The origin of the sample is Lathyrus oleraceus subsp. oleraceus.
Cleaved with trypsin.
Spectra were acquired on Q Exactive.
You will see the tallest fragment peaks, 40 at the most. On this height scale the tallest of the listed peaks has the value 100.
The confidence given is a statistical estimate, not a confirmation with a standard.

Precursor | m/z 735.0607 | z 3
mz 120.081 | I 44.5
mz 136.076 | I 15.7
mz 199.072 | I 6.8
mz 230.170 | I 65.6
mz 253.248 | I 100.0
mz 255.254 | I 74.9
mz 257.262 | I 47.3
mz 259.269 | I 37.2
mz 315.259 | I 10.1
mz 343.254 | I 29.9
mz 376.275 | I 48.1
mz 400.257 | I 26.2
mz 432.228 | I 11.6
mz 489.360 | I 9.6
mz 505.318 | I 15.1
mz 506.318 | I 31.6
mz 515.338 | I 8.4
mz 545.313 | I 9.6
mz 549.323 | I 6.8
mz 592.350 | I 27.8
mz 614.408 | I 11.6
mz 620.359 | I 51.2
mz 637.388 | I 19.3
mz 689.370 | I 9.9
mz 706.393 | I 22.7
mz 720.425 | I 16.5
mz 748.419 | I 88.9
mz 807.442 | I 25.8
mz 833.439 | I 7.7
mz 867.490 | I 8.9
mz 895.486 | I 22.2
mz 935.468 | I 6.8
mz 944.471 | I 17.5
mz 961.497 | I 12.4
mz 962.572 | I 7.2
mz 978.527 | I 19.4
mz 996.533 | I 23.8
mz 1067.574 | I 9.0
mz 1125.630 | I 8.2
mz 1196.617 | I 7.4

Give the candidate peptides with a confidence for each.
(tmt)-LYNQFTAESLTNSEK(tmt) (0.99)

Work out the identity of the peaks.
imm. F (120.081), imm. Y (136.076), tag ion (230.170), a1 (315.259), b1 (343.254), y1 (376.275), y2 (505.318), b2 (506.318), y3 (592.350), b3 (620.359), y4-NH3 (689.370), y4 (706.393), a4 (720.425), b4 (748.419), y5 (807.442), a5 (867.490), b5 (895.486), b6-H2O (978.527), b6 (996.533), b7 (1067.574), b8 (1196.617)